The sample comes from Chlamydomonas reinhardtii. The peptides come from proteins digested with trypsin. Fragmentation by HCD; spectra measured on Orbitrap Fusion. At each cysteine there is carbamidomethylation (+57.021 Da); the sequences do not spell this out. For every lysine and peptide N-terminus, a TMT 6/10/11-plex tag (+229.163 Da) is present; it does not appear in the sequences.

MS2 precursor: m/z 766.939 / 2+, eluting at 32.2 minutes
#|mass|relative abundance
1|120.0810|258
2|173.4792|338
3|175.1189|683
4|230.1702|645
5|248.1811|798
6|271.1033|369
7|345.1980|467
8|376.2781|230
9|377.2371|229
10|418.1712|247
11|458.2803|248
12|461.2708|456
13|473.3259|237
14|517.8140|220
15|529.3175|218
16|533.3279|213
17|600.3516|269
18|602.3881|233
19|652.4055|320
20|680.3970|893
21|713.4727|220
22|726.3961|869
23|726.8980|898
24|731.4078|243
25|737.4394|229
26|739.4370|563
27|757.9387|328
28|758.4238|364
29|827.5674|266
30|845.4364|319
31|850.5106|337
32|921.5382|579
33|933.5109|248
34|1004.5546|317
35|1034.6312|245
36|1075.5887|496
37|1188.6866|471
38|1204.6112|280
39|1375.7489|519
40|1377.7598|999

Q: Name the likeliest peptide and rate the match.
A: DIAAMNLTSVLR
Match confidence: 0.99

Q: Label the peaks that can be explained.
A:
175.1189 → y1
933.5109 → y8
1004.5546 → y9
1075.5887 → y10
1188.6866 → y11
345.1980 → b1
458.2803 → b2
529.3175 → b3
600.3516 → b4
845.4364 → b6
757.9387 → parent-H2O(2+)
758.4238 → parent-NH3(2+)
230.1702 → cleaved tag

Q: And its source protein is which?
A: Intraflagellar transport protein 172 (IFT172, Q5DM57), residues 1566 to 1577.

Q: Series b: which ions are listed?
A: b1, b2, b3, b4 and b6.

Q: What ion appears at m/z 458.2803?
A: m/z: 458.2803 | Ion: b2 | Description: the first 2 residues (DI), charge 1+

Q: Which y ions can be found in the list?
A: y1, y8, y9, y10 and y11.